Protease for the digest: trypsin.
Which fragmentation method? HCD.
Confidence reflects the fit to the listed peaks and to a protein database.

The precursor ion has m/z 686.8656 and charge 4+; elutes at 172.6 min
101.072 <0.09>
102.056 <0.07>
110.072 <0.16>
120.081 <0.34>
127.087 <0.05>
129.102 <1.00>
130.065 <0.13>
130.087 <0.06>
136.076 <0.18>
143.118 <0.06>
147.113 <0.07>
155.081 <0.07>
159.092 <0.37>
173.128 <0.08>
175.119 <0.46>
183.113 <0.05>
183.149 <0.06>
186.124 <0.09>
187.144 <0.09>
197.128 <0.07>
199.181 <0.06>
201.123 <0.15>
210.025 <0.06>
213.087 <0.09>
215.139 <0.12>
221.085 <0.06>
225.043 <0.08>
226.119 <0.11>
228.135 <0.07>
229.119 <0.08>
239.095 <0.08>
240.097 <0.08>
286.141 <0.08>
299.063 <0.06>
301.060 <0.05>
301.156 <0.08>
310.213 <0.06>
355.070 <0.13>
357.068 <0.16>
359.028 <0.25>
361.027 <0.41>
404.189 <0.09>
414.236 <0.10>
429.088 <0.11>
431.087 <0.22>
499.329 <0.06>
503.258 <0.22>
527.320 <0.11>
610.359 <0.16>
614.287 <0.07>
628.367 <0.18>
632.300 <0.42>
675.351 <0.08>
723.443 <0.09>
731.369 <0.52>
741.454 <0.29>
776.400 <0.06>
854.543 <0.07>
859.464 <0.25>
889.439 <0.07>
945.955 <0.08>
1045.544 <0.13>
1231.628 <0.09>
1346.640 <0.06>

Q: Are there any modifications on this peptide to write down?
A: No modification to report.

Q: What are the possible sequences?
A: {"KGDILTLLNSTNKDWWKVEVNDR": "confident"}

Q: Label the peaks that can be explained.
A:
mz,ion
175.119,y1
404.189,y3
503.258,y4
632.300,y5
731.369,y6
859.464,y7
1045.544,y8
1231.628,y9
1346.640,y10
945.955,y15(2+)
186.124,b2
414.236,b4
527.320,b5
628.367,b6
741.454,b7
854.543,b8
614.287,y5-H2O
610.359,b6-H2O
723.443,b7-H2O
187.144,internal LT-CO
197.128,internal LT-H2O
201.123,internal DI-CO
215.139,internal LT
228.135,internal LN
229.119,internal DI
286.141,internal GDI
102.056,Imm-E
159.092,Imm-W